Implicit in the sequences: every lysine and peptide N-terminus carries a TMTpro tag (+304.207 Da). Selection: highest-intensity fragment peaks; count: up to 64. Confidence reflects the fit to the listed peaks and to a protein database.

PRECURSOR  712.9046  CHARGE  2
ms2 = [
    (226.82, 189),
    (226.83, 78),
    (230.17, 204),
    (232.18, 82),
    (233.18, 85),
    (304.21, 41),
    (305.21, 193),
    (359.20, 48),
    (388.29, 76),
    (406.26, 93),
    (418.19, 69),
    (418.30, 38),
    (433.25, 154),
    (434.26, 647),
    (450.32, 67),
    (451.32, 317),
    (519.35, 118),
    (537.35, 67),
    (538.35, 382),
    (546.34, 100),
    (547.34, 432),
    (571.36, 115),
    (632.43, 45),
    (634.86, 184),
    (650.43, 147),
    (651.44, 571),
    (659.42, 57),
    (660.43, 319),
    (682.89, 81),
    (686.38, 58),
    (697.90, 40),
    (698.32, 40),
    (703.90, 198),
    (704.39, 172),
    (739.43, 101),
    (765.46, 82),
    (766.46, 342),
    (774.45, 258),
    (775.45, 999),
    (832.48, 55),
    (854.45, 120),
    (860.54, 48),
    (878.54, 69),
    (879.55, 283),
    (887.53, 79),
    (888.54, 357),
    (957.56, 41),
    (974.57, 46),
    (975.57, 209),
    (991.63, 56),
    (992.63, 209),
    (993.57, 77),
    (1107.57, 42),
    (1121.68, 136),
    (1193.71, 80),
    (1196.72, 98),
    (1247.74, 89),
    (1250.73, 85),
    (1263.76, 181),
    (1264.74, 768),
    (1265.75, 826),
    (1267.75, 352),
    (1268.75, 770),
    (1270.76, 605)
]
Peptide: not identified
Neutral mass: 1423.795 Da

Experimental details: Proteins were digested with trypsin. Source instrument: Orbitrap Fusion Lumos.